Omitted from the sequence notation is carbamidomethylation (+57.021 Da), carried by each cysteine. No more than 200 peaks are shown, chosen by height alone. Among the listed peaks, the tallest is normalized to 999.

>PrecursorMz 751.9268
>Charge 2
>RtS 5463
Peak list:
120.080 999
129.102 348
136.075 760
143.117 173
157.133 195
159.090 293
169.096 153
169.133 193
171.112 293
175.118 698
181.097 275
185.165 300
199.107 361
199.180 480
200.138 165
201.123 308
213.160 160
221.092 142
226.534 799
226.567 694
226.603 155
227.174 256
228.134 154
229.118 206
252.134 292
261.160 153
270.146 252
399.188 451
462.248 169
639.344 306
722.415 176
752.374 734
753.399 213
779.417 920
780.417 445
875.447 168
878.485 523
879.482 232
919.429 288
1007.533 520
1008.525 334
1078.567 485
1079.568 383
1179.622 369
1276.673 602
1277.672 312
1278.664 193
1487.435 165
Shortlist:
#1 LLPTAEVGFLGMVR - 99%
PTMs: none
Mass error: +4.2 ppm
Intensity explained: 60%
What each peak is:
- 120.08: imm F
- 143.12: internal LG-CO
- 171.11: internal LG
- 175.12: y1
- 181.10: internal PT-H2O
- 199.11: internal PT
- 199.18: a2
- 201.12: internal EV-CO
- 227.17: b2
- 229.12: internal EV
- 252.13: internal PTA-H2O
- 261.16: internal FL
- 270.15: internal PTA
- 399.19: internal PTAE
- 462.25: y4
- 722.42: y6
- 779.42: y7
- 780.42: y7 M+1
- 878.49: y8
- 879.48: y8 M+1
- 1007.53: y9
- 1078.57: y10
- 1079.57: y10 M+1
- 1179.62: y11
- 1276.67: y12
- 1277.67: y12 M+1

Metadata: Protease: trypsin. Spectra were acquired on Orbitrap Exploris 480.